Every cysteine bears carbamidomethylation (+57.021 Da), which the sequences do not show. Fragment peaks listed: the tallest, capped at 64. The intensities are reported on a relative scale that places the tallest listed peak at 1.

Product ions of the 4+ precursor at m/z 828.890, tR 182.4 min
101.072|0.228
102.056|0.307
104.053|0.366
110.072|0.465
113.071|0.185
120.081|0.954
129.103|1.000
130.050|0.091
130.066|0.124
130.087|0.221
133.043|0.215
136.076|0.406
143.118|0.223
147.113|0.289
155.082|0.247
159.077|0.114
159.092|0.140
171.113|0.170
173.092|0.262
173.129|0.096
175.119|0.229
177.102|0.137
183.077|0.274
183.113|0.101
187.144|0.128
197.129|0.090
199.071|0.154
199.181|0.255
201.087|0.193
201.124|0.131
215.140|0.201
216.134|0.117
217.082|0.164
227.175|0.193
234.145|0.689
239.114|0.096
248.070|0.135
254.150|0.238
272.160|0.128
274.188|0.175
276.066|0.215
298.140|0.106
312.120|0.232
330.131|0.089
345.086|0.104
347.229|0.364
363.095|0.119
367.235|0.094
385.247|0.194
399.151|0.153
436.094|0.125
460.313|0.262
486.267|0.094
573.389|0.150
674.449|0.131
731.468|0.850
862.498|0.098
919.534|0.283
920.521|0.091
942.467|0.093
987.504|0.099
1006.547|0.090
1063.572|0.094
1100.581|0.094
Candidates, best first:
1. EAESCDCLQGFQLTHSLGGGTGSGMGTLLLSK selected as M+1: 0.90
Elemental formula: C137H223N39O50S3
Bonds covered: 13 of 31
Order taken from the database: E1-A2, S4-T21
Peak identities:
m/z 147.113: y1
m/z 234.145: y2
m/z 347.229: y3
m/z 460.313: y4
m/z 573.389: y5
m/z 674.449: y6
m/z 731.468: y7
m/z 862.498: y8
m/z 919.534: y9
m/z 1006.547: y10
m/z 1063.572: y11
m/z 201.087: b2
m/z 330.131: b3
m/z 129.103: y1-H2O
m/z 130.087: y1-NH3
m/z 216.134: y2-H2O
m/z 183.077: b2-H2O
m/z 312.120: b3-H2O
m/z 399.151: b4-H2O
m/z 102.056: a1
m/z 173.092: a2
m/z 143.118: LG-CO internal
m/z 159.077: GT internal
m/z 171.113: LG internal
m/z 173.129: SL-CO internal
m/z 183.113: SL-H2O internal
m/z 187.144: LT-CO internal
m/z 197.129: LT-H2O internal
m/z 199.071: ES-H2O internal
m/z 199.181: LL-CO internal
m/z 201.124: SL internal
m/z 215.140: LT internal
m/z 217.082: ES internal
m/z 227.175: LL internal
m/z 239.114: TH internal
m/z 248.070: SC internal
m/z 254.150: GTL-H2O internal
m/z 272.160: GTL internal
m/z 276.066: CD internal
m/z 345.086: SCD-H2O internal
m/z 363.095: SCD internal
m/z 385.247: GTLL internal
m/z 436.094: CDC internal
m/z 101.072: imm. Q
m/z 104.053: imm. M
m/z 110.072: imm. H
m/z 120.081: imm. F
m/z 133.043: imm. C(cam)

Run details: organism=Homo sapiens. Recorded for this sample: material: peripheral blood mononuclear cells; treatment: untreated control; extract: cytoplasmic proteins; method: LC-MS/MS, Q Exactive. Peptides were produced with trypsin as the protease. Precursors were fragmented using HCD.